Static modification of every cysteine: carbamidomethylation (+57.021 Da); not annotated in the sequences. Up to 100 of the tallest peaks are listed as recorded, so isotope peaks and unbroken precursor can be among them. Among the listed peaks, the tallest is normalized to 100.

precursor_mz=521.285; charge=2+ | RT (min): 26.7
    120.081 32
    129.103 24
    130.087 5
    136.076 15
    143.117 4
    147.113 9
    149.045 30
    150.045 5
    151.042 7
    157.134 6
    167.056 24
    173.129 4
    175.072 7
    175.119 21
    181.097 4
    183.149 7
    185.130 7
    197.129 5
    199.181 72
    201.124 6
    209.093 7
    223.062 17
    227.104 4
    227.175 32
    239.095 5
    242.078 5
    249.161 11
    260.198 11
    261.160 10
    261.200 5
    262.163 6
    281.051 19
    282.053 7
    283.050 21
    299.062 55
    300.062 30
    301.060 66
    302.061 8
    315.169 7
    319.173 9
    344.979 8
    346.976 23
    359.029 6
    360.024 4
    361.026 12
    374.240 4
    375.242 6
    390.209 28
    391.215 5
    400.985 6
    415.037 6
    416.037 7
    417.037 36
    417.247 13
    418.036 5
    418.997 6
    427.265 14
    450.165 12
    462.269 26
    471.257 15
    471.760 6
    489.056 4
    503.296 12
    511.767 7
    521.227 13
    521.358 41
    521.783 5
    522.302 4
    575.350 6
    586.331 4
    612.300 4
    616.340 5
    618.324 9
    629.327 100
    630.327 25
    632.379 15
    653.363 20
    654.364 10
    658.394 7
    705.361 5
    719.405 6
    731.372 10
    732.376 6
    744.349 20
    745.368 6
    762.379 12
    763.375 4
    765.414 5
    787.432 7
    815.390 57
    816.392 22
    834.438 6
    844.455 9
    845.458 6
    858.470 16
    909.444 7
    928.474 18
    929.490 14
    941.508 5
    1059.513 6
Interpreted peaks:
y1: 175.119
y3: 417.247
y5: 629.327
y5^2+: 315.169
y6: 744.349
y7: 815.390
y8: 928.474
b2: 227.175
y5-17: 612.300
a2: 199.181
y5 13C: 630.327
y7 13C: 816.392
Suggested sequence: LLADPDIER 99%
Molecular formula: C45H76N12O16
Monoisotopic mass: 1040.5502 Da
Cleavages seen: 6 of 8
Stretches of unproven order: P5-D6, I7-E8

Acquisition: The digestion used trypsin. Spectra were recorded on LTQ Orbitrap Elite using HCD fragmentation.